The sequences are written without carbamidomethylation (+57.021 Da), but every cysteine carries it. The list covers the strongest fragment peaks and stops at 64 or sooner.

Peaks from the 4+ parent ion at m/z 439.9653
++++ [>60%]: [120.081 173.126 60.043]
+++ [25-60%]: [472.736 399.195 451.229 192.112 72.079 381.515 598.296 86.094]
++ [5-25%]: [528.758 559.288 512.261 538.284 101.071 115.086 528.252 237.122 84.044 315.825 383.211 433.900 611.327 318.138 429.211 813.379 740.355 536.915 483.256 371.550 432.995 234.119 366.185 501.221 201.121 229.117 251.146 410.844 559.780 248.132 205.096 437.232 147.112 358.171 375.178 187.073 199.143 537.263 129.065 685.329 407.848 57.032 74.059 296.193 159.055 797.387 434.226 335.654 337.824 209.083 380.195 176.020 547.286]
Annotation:
383.211 → y3
192.112 → y3^2+
512.261 → y4
611.327 → y5
740.355 → y6
797.387 → y7
399.195 → y7^2+
472.736 → y8^2+
358.171 → y9^3+
251.146 → b2
380.195 → b3
451.229 → b4
598.296 → b5
685.329 → b6
813.379 → b7
528.252 → b14^3+
366.185 → y3-NH3
205.096 → internal-FG
229.117 → internal-EV
72.079 → Imm-V
84.044 → Imm-E-H2O
86.094 → Imm-L/I
101.071 → Imm-Q
120.081 → Imm-F
Top candidate: LHEAFSQFGEVEHAR (high, 99%)
Modifications: none; Calculated mass: 1755.8329 Da; Error: -0.4 ppm; Matched intensity: 46%; Cleavages seen: 12 of 14; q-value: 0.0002; From protein: RRM domain-containing protein (L484_021140, W9QQG2); Measured neutral mass: 1755.832 Da

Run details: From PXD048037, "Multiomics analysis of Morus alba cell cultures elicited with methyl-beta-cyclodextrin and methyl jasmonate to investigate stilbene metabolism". Organism of origin: Morus alba. Conditions of this sample: material: suspension culture cells; extract: total protein, phenol extraction, tryptic digest. The protein sample was treated with trypsin for digestion. For these measurements the instrument was 6550 iFunnel Q-TOF LC/MS and fragmentation was done by CID.